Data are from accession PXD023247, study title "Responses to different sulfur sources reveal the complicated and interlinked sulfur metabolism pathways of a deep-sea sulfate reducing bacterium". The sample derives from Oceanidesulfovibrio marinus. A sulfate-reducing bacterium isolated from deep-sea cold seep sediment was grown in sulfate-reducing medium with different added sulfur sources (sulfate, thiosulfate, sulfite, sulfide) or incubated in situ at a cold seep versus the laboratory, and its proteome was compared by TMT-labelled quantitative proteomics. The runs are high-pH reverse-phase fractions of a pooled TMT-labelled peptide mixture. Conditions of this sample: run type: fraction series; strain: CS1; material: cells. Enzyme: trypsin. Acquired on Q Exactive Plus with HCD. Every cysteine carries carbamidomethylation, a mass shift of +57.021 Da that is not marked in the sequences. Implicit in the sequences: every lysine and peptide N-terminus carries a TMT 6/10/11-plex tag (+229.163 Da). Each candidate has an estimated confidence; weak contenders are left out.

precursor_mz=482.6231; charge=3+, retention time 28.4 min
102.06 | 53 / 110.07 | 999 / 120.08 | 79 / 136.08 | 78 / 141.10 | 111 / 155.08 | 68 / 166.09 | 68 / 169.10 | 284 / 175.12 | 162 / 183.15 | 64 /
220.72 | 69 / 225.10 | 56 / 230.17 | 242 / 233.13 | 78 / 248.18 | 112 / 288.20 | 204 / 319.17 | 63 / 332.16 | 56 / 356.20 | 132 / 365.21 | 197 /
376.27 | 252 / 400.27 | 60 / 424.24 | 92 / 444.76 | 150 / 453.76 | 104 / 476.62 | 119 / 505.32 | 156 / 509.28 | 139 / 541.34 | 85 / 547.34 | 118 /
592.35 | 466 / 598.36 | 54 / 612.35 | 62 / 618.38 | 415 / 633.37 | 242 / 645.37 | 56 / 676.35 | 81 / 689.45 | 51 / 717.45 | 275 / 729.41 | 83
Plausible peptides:
1) GIFAVHSEK, probability 99%
Modifications: only the fixed ones | Elemental formula: C61[13C]8H110N14[15N]2O17 | Monoisotopic mass: 1444.8444 Da | Cleavages seen: 7 of 8 | Stretches of unproven order: G1-I2
Peak labels:
102.06 | 53 "imm. E" / 110.07 | 999 "imm. H" / 120.08 | 79 "imm. F" / 136.08 | 78 "unassigned" / 141.10 | 111 "unassigned" / 155.08 | 68 "unassigned" / 166.09 | 68 "unassigned" / 169.10 | 284 "unassigned" / 175.12 | 162 "unassigned" / 183.15 | 64 "unassigned" /
220.72 | 69 "unassigned" / 225.10 | 56 "internal HS" / 230.17 | 242 "cleaved tag" / 233.13 | 78 "unassigned" / 248.18 | 112 "unassigned" / 288.20 | 204 "unassigned" / 319.17 | 63 "unassigned" / 332.16 | 56 "unassigned" / 356.20 | 132 "y4-H2O 2+" / 365.21 | 197 "y4 2+" /
376.27 | 252 "y1" / 400.27 | 60 "b2" / 424.24 | 92 "unassigned" / 444.76 | 150 "unassigned" / 453.76 | 104 "unassigned" / 476.62 | 119 "prec-H2O 3+" / 505.32 | 156 "y2" / 509.28 | 139 "unassigned" / 541.34 | 85 "unassigned" / 547.34 | 118 "b3" /
592.35 | 466 "y3" / 598.36 | 54 "unassigned" / 612.35 | 62 "unassigned" / 618.38 | 415 "b4" / 633.37 | 242 "unassigned" / 645.37 | 56 "unassigned" / 676.35 | 81 "unassigned" / 689.45 | 51 "a5" / 717.45 | 275 "b5" / 729.41 | 83 "y4"